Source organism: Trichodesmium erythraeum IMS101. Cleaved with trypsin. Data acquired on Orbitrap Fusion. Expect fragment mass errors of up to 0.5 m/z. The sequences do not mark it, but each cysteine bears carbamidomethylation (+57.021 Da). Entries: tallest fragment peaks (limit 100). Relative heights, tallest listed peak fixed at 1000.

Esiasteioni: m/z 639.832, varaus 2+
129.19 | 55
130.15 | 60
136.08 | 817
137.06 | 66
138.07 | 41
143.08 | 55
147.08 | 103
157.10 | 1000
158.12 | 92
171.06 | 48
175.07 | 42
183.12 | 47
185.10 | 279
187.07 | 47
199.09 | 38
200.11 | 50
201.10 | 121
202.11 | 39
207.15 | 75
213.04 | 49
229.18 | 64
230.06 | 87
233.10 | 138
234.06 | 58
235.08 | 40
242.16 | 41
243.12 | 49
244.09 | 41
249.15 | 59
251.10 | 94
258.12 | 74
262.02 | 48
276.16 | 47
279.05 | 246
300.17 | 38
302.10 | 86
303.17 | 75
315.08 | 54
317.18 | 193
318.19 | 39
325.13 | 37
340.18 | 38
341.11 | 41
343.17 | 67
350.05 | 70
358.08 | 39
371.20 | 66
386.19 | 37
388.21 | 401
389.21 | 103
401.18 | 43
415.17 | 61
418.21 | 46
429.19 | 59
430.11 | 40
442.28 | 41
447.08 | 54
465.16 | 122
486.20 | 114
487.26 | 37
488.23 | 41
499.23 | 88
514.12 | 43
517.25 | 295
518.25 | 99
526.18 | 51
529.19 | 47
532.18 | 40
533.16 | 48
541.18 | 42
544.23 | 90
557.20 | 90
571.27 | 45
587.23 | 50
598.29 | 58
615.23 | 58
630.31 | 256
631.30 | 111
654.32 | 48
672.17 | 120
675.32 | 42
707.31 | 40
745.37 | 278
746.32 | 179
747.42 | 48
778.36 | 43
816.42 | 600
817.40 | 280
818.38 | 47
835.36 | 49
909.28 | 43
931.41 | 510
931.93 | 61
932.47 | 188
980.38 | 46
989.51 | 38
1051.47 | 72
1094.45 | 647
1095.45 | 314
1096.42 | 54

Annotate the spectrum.
147.08 y1 +K | 317.18 y3 +GI | 388.21 y4 +A | 517.25 y5 +E | 630.31 y6 +I | 745.37 y7 +D | 816.42 y8 +A | 931.41 y9 +D | 1094.45 y10 +Y | 185.10 b2 +AI | 130.15 y1-17 | 242.16 y2-18 | 243.12 y2-17 | 300.17 y3-17 | 371.20 y4-17 | 499.23 y5-18 | 157.10 a2 | 136.08 imm Y | 389.21 y4 iso1 | 518.25 y5 iso1 | 631.30 y6 iso1 | 817.40 y8 iso1 | 1095.45 y10 iso1

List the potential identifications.
1. AIYDADIEAGIK	secure